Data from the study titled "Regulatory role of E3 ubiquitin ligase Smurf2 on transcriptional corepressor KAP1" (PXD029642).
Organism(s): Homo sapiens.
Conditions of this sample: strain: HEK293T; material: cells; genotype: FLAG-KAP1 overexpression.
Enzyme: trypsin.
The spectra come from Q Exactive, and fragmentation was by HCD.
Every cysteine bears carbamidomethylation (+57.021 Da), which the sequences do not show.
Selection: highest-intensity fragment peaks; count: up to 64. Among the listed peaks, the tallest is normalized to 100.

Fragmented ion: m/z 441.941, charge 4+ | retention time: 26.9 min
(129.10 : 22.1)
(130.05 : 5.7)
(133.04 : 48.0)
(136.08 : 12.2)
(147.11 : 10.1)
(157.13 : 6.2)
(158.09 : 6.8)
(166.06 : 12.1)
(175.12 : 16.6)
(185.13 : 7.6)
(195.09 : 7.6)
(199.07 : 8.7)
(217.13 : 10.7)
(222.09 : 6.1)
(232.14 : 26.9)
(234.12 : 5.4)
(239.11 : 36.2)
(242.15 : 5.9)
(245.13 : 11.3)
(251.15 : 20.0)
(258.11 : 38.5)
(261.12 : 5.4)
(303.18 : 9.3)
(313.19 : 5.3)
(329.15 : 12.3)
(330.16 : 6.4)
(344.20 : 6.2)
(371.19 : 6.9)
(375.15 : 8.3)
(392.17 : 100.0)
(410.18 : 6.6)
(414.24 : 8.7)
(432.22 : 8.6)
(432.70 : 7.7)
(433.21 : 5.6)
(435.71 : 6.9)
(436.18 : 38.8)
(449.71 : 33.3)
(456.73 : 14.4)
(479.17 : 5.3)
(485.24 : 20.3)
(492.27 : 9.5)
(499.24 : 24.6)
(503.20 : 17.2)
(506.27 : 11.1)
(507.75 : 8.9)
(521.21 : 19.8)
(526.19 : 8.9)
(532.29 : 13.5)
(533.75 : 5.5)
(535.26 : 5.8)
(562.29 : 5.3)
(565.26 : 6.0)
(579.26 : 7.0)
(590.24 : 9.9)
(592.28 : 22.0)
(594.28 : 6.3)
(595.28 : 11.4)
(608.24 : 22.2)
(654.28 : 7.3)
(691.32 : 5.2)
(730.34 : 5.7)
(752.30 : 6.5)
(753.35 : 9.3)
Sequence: THN[Deamidated]GDKPFVCSECGR (0.90)
Mods: deamidation on N3; Formula: C71H109N23O26S2; Share of listed intensity explained: 45%; Cleavages seen: 10 of 14; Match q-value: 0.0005; Protein's organism: Homo sapiens; Measured neutral mass: 1763.735 Da; Residues whose order the peaks leave open: T1-H2, N3-D5, P7-F8
Matched peaks:
(129.10 : 22.1) = n/a
(130.05 : 5.7) = n/a
(133.04 : 48.0) = C(cam) immonium
(136.08 : 12.2) = n/a
(147.11 : 10.1) = n/a
(157.13 : 6.2) = n/a
(158.09 : 6.8) = y1-NH3
(166.06 : 12.1) = n/a
(175.12 : 16.6) = y1
(185.13 : 7.6) = n/a
(195.09 : 7.6) = n/a
(199.07 : 8.7) = n/a
(217.13 : 10.7) = n/a
(222.09 : 6.1) = n/a
(232.14 : 26.9) = y2
(234.12 : 5.4) = n/a
(239.11 : 36.2) = b2
(242.15 : 5.9) = n/a
(245.13 : 11.3) = n/a
(251.15 : 20.0) = n/a
(258.11 : 38.5) = n/a
(261.12 : 5.4) = n/a
(303.18 : 9.3) = n/a
(313.19 : 5.3) = n/a
(329.15 : 12.3) = n/a
(330.16 : 6.4) = n/a
(344.20 : 6.2) = internal-PFV
(371.19 : 6.9) = n/a
(375.15 : 8.3) = y3-NH3
(392.17 : 100.0) = y3
(410.18 : 6.6) = n/a
(414.24 : 8.7) = n/a
(432.22 : 8.6) = n/a
(432.70 : 7.7) = n/a
(433.21 : 5.6) = n/a
(435.71 : 6.9) = n/a
(436.18 : 38.8) = n/a
(449.71 : 33.3) = b8 2+
(456.73 : 14.4) = n/a
(479.17 : 5.3) = n/a
(485.24 : 20.3) = n/a
(492.27 : 9.5) = n/a
(499.24 : 24.6) = b9 2+
(503.20 : 17.2) = y4-H2O
(506.27 : 11.1) = n/a
(507.75 : 8.9) = n/a
(521.21 : 19.8) = y4
(526.19 : 8.9) = b5
(532.29 : 13.5) = n/a
(533.75 : 5.5) = n/a
(535.26 : 5.8) = n/a
(562.29 : 5.3) = n/a
(565.26 : 6.0) = n/a
(579.26 : 7.0) = b10 2+
(590.24 : 9.9) = y5-H2O
(592.28 : 22.0) = n/a
(594.28 : 6.3) = n/a
(595.28 : 11.4) = n/a
(608.24 : 22.2) = y5
(654.28 : 7.3) = b6
(691.32 : 5.2) = n/a
(730.34 : 5.7) = n/a
(752.30 : 6.5) = n/a
(753.35 : 9.3) = n/a